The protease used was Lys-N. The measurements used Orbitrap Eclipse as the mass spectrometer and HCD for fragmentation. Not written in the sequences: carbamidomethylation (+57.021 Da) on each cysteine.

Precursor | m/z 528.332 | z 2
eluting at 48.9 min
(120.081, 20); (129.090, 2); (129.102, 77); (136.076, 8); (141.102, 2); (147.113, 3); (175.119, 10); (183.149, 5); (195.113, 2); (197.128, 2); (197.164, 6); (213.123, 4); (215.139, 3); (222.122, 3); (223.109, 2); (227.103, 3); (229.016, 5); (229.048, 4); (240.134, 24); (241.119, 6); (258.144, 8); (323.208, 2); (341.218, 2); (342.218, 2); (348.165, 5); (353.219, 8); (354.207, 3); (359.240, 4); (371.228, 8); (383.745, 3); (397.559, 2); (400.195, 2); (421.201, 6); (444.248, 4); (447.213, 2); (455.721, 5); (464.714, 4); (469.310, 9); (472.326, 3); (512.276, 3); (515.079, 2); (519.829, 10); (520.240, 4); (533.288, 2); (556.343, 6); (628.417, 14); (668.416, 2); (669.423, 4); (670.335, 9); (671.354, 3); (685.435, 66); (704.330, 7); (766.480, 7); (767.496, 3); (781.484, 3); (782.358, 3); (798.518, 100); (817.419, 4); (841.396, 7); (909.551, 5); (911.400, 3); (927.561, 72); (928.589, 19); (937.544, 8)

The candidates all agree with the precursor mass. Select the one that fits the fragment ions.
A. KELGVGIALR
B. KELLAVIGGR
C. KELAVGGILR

Best fit: A

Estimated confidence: 0.99
Marked peaks:
| m/z | ion |
|---|---|
| 175.119 | y1 |
| 240.134 | b2-H2O |
| 241.119 | b2-NH3 |
| 258.144 | b2 |
| 341.218 | int. VGIA |
| 353.219 | b3-H2O |
| 359.240 | y3 |
| 371.228 | b3 |
| 472.326 | y4 |
| 628.417 | y6 |
| 685.435 | y7 |
| 798.518 | y8 |
| 909.551 | y9-H2O |
| 927.561 | y9 |
Another precursor seems to contribute: KESVPEFPLSPPKK, 3+, precursor 528.30. Ions: y1 147.113, b4 444.248, y4 469.310, y5 556.343, b6 670.335, y7 766.480